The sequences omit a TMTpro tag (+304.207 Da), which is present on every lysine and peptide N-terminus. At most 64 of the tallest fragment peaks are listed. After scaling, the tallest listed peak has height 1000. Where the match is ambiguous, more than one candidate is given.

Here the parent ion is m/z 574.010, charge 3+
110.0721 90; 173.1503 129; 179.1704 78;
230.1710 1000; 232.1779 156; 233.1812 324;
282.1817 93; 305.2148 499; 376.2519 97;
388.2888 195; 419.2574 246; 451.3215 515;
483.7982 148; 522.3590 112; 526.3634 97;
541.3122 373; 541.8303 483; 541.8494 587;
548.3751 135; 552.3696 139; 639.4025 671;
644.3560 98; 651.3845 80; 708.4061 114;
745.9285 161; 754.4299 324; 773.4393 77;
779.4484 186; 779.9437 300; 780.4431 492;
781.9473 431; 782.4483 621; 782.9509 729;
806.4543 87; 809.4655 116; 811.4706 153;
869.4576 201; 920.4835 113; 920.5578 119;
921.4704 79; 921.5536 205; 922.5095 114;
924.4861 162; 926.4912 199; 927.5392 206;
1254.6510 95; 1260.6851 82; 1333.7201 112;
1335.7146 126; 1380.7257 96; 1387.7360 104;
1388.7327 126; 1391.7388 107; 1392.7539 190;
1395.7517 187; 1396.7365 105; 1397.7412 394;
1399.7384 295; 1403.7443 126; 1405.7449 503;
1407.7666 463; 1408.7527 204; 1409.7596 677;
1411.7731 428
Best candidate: NKDDSTK, 99%
Mods: only the fixed ones
Cleavages seen: 6 of 6
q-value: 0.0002
Measured neutral mass: 1719.008 Da
Matched peaks:
110.0721 90 = ?; 173.1503 129 = ?; 179.1704 78 = ?;
230.1710 1000 = ?; 232.1779 156 = ?; 233.1812 324 = ?;
282.1817 93 = ?; 305.2148 499 = tag ion; 376.2519 97 = ?;
388.2888 195 = ?; 419.2574 246 = b1; 451.3215 515 = y1;
483.7982 148 = b3^2; 522.3590 112 = ?; 526.3634 97 = ?;
541.3122 373 = b4^2; 541.8303 483 = ?; 541.8494 587 = ?;
548.3751 135 = ?; 552.3696 139 = y2; 639.4025 671 = y3;
644.3560 98 = ?; 651.3845 80 = y6^2; 708.4061 114 = ?;
745.9285 161 = ?; 754.4299 324 = y4; 773.4393 77 = ?;
779.4484 186 = ?; 779.9437 300 = ?; 780.4431 492 = ?;
781.9473 431 = ?; 782.4483 621 = ?; 782.9509 729 = ?;
806.4543 87 = ?; 809.4655 116 = ?; 811.4706 153 = ?;
869.4576 201 = y5; 920.4835 113 = ?; 920.5578 119 = ?;
921.4704 79 = ?; 921.5536 205 = ?; 922.5095 114 = ?;
924.4861 162 = ?; 926.4912 199 = ?; 927.5392 206 = ?;
1254.6510 95 = ?; 1260.6851 82 = ?; 1333.7201 112 = ?;
1335.7146 126 = ?; 1380.7257 96 = ?; 1387.7360 104 = ?;
1388.7327 126 = ?; 1391.7388 107 = ?; 1392.7539 190 = ?;
1395.7517 187 = ?; 1396.7365 105 = ?; 1397.7412 394 = ?;
1399.7384 295 = ?; 1403.7443 126 = ?; 1405.7449 503 = ?;
1407.7666 463 = ?; 1408.7527 204 = ?; 1409.7596 677 = ?;
1411.7731 428 = ?

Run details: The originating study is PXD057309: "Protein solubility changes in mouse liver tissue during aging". This one is from Mus musculus. The study examines how protein solubility changes in mouse liver with age, profiling soluble and insoluble (insolubilome) protein fractions. Liver tissue fractions from mice of different ages were TMT 18-plex labelled, pooled and fractionated, so each run holds all conditions. Protein cleavage by trypsin. Fragmentation: HCD; instrument: Orbitrap Exploris 480.